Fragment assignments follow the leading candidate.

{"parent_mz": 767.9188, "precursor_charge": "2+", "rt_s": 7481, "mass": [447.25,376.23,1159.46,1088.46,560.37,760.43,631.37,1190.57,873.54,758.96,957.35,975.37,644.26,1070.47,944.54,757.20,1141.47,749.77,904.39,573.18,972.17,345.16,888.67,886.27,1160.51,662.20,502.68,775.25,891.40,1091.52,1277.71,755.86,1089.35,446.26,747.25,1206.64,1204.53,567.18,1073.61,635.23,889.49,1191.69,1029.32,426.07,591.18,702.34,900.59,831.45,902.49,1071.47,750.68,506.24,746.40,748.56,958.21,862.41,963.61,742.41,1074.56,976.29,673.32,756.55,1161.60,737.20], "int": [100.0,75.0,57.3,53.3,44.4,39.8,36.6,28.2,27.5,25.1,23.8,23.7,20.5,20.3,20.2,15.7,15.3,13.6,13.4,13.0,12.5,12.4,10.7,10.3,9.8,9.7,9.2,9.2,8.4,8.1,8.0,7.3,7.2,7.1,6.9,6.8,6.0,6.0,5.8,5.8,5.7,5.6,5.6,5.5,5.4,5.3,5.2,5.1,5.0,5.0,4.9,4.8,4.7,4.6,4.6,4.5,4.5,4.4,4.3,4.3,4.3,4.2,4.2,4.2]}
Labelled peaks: y1 (376.23), y2 (447.25), y3 (560.37), y4 (631.37), y5 (760.43), y6 (873.54), y7 (944.54), y8 (1091.52), y9 (1206.64), y10 (1277.71), b5 (591.18), b6 (662.20), b7 (775.25), b8 (904.39), b9 (975.37), b10 (1088.46), b11 (1159.46), y5-H2O (742.41), y8-H2O (1073.61), b4-H2O (426.07), b5-H2O (573.18), b6-H2O (644.26), b8-H2O (886.27), b9-H2O (957.35), b10-H2O (1070.47), b11-H2O (1141.47), prec-H2O^2+ (758.96), b9-H2O 13C (958.21), b9 13C (976.29), b10 13C (1089.35), b11 13C (1160.51)
Shortlist:
  EQADFAIEALAK[+229.1629] | 80%
  EQADFALEALAK[+229.1629] | 15%
Observed mass: 1533.823 Da

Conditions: The sample originates from Homo sapiens. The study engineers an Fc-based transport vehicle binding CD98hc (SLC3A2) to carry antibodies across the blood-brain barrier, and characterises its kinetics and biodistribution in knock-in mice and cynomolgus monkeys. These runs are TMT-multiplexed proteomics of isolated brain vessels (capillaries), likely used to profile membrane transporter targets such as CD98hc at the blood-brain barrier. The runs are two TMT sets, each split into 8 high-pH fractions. The digestion used trypsin. Instrument: Orbitrap Fusion, CID. Fragment tolerance: 0.5 m/z.